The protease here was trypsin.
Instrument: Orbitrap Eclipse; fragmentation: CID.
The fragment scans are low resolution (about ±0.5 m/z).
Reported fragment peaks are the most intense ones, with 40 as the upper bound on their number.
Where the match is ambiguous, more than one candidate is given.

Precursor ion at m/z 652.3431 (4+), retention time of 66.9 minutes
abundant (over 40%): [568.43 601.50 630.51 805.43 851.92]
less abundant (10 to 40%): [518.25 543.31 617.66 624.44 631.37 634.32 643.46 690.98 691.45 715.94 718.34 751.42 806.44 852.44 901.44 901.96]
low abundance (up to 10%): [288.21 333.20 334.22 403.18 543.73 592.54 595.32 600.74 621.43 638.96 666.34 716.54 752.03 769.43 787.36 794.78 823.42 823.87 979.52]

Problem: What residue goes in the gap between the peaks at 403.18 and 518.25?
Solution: The gap amounts to 115.07; the matching residue is aspartate (D) at residue mass 115.03.

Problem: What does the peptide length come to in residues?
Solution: Residues: 23.

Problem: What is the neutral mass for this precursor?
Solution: In daltons, 2605.343, from (m/z − 1.00728) × 4.

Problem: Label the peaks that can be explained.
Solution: 288.21 is y2, 403.18 is y3, 518.25 is y4, 631.37 is y5, 718.34 is y6, 805.43 is y7, 543.31 is y16+++, 621.43 is b3, 979.52 is b7, 568.43 is b8++, 666.34 is b10++, 715.94 is b11++, 751.42 is b12++, 794.78 is b13++, 823.42 is b14++, 851.92 is b15++, 901.44 is b16++, 787.36 is y7-H2O, 806.44 is y7 iso1

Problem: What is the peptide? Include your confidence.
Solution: [+304.2071]-GVC[+57.0215]AATDRPVVASGGVSSLDDLR, probability 0.99

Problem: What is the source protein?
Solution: Phosphoribosyl isomerase A (priA, A0A291Q6C7), residues 184 to 206.

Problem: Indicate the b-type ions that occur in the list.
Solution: b3, b7, b8, b10, b11, b12, b13, b14, b15 and b16.